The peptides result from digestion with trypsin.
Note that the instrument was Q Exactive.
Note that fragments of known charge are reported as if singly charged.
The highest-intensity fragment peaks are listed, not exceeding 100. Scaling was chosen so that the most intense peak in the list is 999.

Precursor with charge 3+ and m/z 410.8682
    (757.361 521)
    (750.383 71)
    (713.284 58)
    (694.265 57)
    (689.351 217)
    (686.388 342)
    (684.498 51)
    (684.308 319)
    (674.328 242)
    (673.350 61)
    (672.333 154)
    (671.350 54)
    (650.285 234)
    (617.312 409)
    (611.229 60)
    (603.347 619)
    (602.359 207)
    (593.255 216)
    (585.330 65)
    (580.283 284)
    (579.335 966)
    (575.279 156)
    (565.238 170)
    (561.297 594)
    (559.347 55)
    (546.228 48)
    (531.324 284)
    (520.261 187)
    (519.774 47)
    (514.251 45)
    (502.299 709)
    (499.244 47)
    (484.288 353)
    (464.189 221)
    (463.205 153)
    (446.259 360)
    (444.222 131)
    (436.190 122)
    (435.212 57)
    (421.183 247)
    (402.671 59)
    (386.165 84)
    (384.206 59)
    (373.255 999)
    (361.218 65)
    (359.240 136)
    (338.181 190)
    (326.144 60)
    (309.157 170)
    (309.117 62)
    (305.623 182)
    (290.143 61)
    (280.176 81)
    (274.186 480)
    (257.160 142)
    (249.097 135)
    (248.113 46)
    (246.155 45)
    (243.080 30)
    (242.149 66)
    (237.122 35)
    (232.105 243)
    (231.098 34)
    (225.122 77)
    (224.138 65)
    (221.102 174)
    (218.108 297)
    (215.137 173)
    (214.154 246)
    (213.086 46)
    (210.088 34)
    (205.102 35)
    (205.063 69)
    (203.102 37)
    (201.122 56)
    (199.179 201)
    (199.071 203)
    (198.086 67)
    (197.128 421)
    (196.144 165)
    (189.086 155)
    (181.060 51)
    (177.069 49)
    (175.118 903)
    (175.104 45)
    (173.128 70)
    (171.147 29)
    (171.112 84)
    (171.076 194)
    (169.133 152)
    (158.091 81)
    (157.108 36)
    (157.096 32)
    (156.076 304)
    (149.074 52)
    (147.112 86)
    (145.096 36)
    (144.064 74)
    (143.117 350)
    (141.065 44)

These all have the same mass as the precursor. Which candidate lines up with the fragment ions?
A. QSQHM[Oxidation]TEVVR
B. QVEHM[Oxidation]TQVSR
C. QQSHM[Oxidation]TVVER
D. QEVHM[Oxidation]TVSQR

Candidate A: QSQHM[Oxidation]TEVVR. The number of matched b and y ions is 7 for A, 2 for B, 5 for C and 1 for D.

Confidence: 99%
Fragment assignments: 157.108 = y(1)-H2O, 158.091 = y(1)-NH3, 175.118 = y(1), 198.086 = b(2)-H2O, 199.071 = b(2)-NH3, 232.105 = b(4)-H2O^2, 257.160 = y(2)-NH3, 274.186 = y(2), 305.623 = b(5)-H2O^2, 326.144 = b(3)-H2O, 373.255 = y(3), 435.212 = y(7)-H2O^2, 444.222 = y(7)^2, 463.205 = b(4)-H2O, 464.189 = b(4)-NH3, 484.288 = y(4)-H2O, 499.244 = y(8)-H2O^2, 502.299 = y(4), 585.330 = y(5)-H2O, 603.347 = y(5), 750.383 = y(6)